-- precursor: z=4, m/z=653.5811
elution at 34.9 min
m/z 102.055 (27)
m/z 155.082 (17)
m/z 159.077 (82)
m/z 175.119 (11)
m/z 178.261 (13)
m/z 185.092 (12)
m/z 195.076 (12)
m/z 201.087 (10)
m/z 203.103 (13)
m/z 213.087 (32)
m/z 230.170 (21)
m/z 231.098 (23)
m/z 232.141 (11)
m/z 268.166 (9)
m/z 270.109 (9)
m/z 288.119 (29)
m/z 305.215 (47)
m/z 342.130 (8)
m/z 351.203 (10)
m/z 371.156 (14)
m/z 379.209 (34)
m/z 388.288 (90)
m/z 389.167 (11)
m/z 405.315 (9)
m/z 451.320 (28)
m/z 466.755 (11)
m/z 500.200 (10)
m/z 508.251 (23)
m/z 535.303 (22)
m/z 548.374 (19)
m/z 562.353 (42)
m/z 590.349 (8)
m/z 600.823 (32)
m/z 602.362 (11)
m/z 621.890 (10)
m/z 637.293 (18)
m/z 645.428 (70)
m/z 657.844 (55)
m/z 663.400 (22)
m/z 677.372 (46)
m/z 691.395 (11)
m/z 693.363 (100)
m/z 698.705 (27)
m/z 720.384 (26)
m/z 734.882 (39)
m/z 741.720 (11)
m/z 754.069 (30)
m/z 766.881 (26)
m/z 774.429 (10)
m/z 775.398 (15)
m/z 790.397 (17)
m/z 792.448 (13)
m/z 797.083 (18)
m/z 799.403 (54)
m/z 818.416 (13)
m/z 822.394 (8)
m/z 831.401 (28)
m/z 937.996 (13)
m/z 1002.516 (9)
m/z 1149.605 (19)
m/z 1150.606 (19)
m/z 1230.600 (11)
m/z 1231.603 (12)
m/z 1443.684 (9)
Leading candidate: SAETEK[TMTpro]EM[Oxidation]ANMK[TMTpro]EEFGR (near certain)
PTMs: a TMTpro tag on K6, oxidation on M8 and a TMTpro tag on K12
Theoretical neutral mass: 2610.2915 Da
Mass error: +1.5 ppm
Intensity explained: 54%
From protein: Myosin-6 (Myh6, Q02566)
Location: 844-860
Neutral mass: 2610.295 Da
Residues whose order the peaks leave open: S1-A2
What each peak is:
* 102.055 = imm(E)
* 159.077 = b2+
* 175.119 = y1+
* 232.141 = y2+
* 270.109 = b3-H2O+
* 288.119 = b3+
* 305.215 = tag ion
* 371.156 = b4-H2O+
* 379.209 = y3+
* 389.167 = b4+
* 466.755 = b6-H2O++
* 500.200 = b5-H2O+
* 508.251 = y4+
* 535.303 = y6++
* 600.823 = y7++
* 637.293 = y5+
* 657.844 = y8++
* 663.400 = internal TEK[TMTpro]
* 691.395 = internal EK[TMTpro]E
* 693.363 = y9++
* 698.705 = y12+++
* 734.882 = y10-CH4SO++
* 741.720 = y13+++
* 766.881 = y10++
* 775.398 = y14+++
* 792.448 = internal ETEK[TMTpro]
* 799.403 = y11-CH4SO++
* 818.416 = y15+++
* 822.394 = y11-H2O++
* 831.401 = y11++

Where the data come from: Sample source (organism): Mus musculus. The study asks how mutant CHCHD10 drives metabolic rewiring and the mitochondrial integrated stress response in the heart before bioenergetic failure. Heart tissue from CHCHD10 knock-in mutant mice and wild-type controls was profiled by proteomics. The proteins were cleaved with trypsin. Spectra from Orbitrap Fusion Lumos, fragmentation method HCD.